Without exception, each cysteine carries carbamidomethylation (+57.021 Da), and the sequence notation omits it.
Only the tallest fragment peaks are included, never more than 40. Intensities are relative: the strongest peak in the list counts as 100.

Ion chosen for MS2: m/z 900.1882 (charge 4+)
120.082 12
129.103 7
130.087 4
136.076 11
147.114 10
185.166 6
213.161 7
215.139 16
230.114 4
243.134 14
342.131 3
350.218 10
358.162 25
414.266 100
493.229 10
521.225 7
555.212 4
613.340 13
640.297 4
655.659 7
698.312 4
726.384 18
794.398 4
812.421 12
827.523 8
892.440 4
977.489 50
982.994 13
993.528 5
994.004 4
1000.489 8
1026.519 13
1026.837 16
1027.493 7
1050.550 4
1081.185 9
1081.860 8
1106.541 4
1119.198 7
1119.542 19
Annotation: 147.114: y1 +K | 827.523: y7 | 414.266: y7^2 | 613.340: y11^2 | 726.384: y13^2 +PE | 812.421: y15^2 +AT | 982.994: y18^2 +PED | 655.659: y18^3 | 977.489: y26^3 | 1026.519: y27^3 +F | 1119.198: y29^3 +DY | 243.134: b2 +IE | 358.162: b3 +D | 521.225: b4 +Y | 129.103: y1-18 | 130.087: y1-17 | 215.139: a2 | 493.229: a4 | 342.131: internal PED | 555.212: internal EDYF | 120.082: immonium F | 136.076: immonium Y | 1119.542: y29^3 M+1
First choice: IEDYFPEFARYTTPEDATPEPGEDPRVTRAK
Certainty: 0.90
Formula: C160H237N41O54
Calculated monoisotopic mass: 3596.7060 Da
Measured neutral mass: 3596.724 Da

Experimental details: The sample analysed here came from Homo sapiens. Recorded for this sample: method: Q Exactive, LC-MS/MS. Digestion enzyme: trypsin. Fragmentation method: HCD.